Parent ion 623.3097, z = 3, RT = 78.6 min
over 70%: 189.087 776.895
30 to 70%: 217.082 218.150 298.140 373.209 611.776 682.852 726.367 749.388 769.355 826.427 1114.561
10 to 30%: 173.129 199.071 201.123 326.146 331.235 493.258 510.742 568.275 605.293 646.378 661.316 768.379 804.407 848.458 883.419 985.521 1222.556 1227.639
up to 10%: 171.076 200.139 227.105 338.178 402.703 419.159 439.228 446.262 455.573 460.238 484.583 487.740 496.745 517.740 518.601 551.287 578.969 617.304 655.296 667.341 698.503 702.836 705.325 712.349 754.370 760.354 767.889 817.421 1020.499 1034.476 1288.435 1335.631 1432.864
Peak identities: 189.087: a_2 | 199.071: b_2-H2O | 200.139: y_2-H2O | 201.123: y_2-NH3 | 217.082: b_2 | 218.150: y_2 | 298.140: b_3-H2O | 326.146: TSH internal | 331.235: y_3 | 419.159: CSLD internal | 439.228: TSHL internal | 446.262: y_4 | 493.258: y_9²⁺ | 510.742: b_9²⁺ | 551.287: y_15³⁺ | 611.776: b_11²⁺ | 617.304: precursor-H2O³⁺ | 646.378: y_6 | 655.296: b_12²⁺ | 682.852: y_12²⁺ | 702.836: b_13-H2O²⁺ | 726.367: y_13²⁺ | 749.388: y_7 | 754.370: b_7 | 760.354: b_14-H2O²⁺ | 767.889: y_14-H2O²⁺ | 768.379: y_14-NH3²⁺ | 769.355: b_14²⁺ | 776.895: y_14²⁺ | 817.421: y_15-H2O²⁺ | 826.427: y_15²⁺ | 848.458: y_8 | 883.419: b_8 | 985.521: y_9 | 1114.561: y_10 | 1222.556: b_11 | 1227.639: y_11
Interpretation: DTVTSHLEHVCSLDIAK
Posterior probability: 99%
Alternatives: none
Modifications: none; Elemental formula: C79H130N22O28S; Theoretical neutral mass: 1866.9146 Da; Intensity explained: 77%; Bond coverage: 14 of 16; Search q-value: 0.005; Precursor neutral mass: 1866.907 Da; Residues whose order the peaks leave open: D1-T2, A16-K17

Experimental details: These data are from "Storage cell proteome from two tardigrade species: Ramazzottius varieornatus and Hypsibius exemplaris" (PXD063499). Organisms in this study: Ramazzottius varieornatus and Hypsibius exemplaris. The sample: material: storage cells; treatment: starved 48 h. Digestion was done with trypsin. The measurements used Orbitrap Exploris 480 as the mass spectrometer and HCD for fragmentation.